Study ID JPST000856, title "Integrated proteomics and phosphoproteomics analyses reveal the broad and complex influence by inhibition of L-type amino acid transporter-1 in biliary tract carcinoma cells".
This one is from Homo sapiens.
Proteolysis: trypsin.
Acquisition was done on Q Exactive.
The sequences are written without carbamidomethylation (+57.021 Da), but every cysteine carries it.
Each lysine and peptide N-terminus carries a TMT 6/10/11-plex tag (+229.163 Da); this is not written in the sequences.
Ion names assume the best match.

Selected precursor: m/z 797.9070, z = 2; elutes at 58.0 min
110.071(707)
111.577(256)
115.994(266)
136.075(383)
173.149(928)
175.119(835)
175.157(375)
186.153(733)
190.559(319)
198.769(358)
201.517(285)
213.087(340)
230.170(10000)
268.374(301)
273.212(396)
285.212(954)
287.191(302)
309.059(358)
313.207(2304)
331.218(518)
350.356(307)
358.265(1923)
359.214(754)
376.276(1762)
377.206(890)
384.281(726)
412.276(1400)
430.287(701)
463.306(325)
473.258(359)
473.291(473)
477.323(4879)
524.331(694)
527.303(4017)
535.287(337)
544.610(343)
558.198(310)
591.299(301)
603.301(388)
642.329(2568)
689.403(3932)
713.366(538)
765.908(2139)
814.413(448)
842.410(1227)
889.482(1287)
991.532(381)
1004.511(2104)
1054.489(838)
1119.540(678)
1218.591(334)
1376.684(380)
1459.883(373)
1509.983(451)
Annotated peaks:
y(1)	376.276
y(2)	477.323
y(4)	689.403
y(6)	889.482
y(7)	1004.511
y(8)	1119.540
b(1)	377.206
b(3)	591.299
y(1)-H2O	358.265
b(2)-CH4SO	412.276
b(3)-CH4SO	527.303
b(4)-CH4SO	642.329
b(5)-CH4SO	713.366
b(6)-CH4SO	842.410
b(8)-CH4SO	1054.489
precursor-CH4SO++	765.908
intact tag	230.170
Proposed peptide: M[+15.9949]VN[+0.9840]DAEPDTK
Assignment confidence: 0.99
Modifications: oxidation on M1 and deamidation on N3; Calculated monoisotopic mass: 1593.7962 Da; Precursor mass error: +2.0 ppm; Explained intensity: 68%; Bonds covered: 7 of 9; Neutral mass: 1593.799 Da; Order taken from the database: A5-E6, P7-D8